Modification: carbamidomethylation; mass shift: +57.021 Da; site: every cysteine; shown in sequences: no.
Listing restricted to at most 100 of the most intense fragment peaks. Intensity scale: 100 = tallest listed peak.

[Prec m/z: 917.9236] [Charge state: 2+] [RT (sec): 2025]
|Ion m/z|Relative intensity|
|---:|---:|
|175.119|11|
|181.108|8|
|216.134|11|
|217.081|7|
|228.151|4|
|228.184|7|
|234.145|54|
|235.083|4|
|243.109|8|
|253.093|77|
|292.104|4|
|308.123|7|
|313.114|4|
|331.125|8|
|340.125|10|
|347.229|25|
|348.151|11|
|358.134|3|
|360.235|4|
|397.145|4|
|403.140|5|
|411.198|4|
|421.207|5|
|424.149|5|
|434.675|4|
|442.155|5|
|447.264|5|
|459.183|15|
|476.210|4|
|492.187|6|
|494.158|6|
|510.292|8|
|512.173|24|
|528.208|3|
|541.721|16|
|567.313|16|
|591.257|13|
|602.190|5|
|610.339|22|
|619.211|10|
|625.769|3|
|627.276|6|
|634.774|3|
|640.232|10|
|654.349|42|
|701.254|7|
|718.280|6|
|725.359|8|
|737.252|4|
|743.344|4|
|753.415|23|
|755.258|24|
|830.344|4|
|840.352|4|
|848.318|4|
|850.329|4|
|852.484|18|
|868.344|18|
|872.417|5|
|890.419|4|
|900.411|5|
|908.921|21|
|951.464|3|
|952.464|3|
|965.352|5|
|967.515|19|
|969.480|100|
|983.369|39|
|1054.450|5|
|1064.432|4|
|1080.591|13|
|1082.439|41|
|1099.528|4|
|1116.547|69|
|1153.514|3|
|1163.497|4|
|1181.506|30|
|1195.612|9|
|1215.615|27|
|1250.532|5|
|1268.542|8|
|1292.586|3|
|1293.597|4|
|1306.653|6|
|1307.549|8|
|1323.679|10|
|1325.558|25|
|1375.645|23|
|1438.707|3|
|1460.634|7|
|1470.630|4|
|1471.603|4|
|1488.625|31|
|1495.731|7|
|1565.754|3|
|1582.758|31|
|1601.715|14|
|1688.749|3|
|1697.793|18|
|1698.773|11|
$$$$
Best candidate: HDSGDQDIDVVSGYISK, probability 99%
Mods: none | Formula: C77H119N21O31 | Theoretical neutral mass: 1833.8381 Da | Precursor mass error: -3.0 ppm | Share of listed intensity explained: 64% | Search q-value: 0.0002 | Order taken from the database: none
Assignments: y2-H2O at 216.134, y2 at 234.145, b2-H2O at 235.083, b2 at 253.093, int(SGY) at 308.123, b3 at 340.125, y3 at 347.229, b4 at 397.145, int(SGYI) at 421.207, b8^2 at 434.675, b9^2 at 492.187, b5-H2O at 494.158, y4 at 510.292, b5 at 512.173, b10^2 at 541.721, y5 at 567.313, b11^2 at 591.257, b12-H2O^2 at 625.769, b12^2 at 634.774, b6 at 640.232, y6 at 654.349, b7-H2O at 737.252, y7 at 753.415, b7 at 755.258, a8 at 840.352, b8-H2O at 850.329, y8 at 852.484, b8 at 868.344, prec-H2O^2 at 908.921, b9-H2O at 965.352, y9 at 967.515, b9 at 983.369, a10 at 1054.450, b10-H2O at 1064.432, y10 at 1080.591, b10 at 1082.439, a11 at 1153.514, b11-H2O at 1163.497, b11 at 1181.506, y11 at 1195.612, b12-H2O at 1250.532, b12 at 1268.542, y12-NH3 at 1306.653, b13-H2O at 1307.549, y12 at 1323.679, b13 at 1325.558, y13 at 1438.707, a14 at 1460.634, b14-NH3 at 1471.603, b14 at 1488.625, y14 at 1495.731, y15 at 1582.758, b15 at 1601.715, b16 at 1688.749, y16 at 1697.793

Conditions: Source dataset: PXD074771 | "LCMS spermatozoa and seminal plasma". In terms of species, the sample is from Equus caballus. The sample: material: spermatozoa (semen pellet). Protein digestion was performed with trypsin. Mass spectrometer Q Exactive HF, fragmentation HCD.